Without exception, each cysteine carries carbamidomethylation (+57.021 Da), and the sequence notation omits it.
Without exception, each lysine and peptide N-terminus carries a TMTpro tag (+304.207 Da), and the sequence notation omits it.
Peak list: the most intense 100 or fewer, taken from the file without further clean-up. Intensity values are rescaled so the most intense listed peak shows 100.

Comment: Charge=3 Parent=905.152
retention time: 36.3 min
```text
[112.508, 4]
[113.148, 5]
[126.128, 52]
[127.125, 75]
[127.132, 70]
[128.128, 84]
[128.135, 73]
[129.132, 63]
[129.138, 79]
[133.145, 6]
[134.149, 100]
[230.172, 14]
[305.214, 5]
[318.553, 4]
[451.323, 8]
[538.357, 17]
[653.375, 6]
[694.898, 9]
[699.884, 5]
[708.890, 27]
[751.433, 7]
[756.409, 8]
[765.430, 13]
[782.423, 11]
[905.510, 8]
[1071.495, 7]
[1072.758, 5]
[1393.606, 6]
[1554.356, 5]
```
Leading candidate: TKSESMGSLLCEEDSK (high)
Calculated mass: 2712.4132 Da
Bond coverage: 7 of 15
Source protein: Sorbin and SH3 domain-containing protein 2 (Sorbs2, Q3UTJ2)
Position in protein: 480-495
Fragment matches: 126.128: reporter | 127.125: reporter | 127.132: reporter | 128.128: reporter | 128.135: reporter | 129.132: reporter | 129.138: reporter | 133.145: reporter | 134.149: reporter | 305.214: tag ion | 451.323: y1 | 538.357: y2 | 653.375: y3 | 699.884: b8-H2O²⁺ | 708.890: b8²⁺ | 765.430: b9²⁺ | 782.423: y4 | 1071.495: y6

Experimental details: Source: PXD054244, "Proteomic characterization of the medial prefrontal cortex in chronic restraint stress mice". The specimen is from Mus musculus. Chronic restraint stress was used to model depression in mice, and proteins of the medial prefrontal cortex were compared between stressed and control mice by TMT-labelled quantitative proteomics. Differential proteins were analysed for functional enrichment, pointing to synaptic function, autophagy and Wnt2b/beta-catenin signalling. Sample conditions: material: medial prefrontal cortex. Digestion was done with trypsin. Spectra were acquired on Orbitrap Fusion Lumos.